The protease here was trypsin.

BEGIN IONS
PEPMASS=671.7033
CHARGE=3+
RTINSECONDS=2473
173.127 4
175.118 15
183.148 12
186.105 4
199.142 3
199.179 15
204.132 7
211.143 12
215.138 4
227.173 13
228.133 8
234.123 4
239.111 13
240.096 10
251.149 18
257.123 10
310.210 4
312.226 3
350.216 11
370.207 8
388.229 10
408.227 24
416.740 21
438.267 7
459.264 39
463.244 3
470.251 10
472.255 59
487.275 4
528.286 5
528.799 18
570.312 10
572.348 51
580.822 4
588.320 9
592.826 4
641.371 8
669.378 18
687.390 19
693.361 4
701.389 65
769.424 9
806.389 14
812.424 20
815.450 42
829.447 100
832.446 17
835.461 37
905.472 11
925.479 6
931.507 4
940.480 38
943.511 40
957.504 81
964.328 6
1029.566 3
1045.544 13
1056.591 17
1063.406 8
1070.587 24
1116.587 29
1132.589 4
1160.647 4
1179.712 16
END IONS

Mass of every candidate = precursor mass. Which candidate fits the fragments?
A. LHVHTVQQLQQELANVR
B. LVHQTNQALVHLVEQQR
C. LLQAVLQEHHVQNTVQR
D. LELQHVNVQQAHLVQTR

Answer: A
Matched b and y ions per candidate: 21 for A, 4 for B, 2 for C and 2 for D.

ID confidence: 99%
Identified fragments: y1 = 175.118, y3-NH3^2+ = 186.105, internal-VQ = 228.133, internal-HT = 239.111, b2 = 251.149, internal-QQ = 257.123, b3 = 350.216, internal-QQL = 370.207, y3 = 388.229, b7^2+ = 408.227, y4 = 459.264, y8-H2O^2+ = 470.251, b8^2+ = 472.255, b4 = 487.275, b9^2+ = 528.799, b5-H2O = 570.312, y5 = 572.348, b5 = 588.320, b10^2+ = 592.826, b6-H2O = 669.378, b6 = 687.390, y6 = 701.389, y7-NH3 = 812.424, b7 = 815.450, y7 = 829.447, y14^2+ = 832.446, y8-NH3 = 940.480, b8 = 943.511, y8 = 957.504, b9 = 1056.591, y9 = 1070.587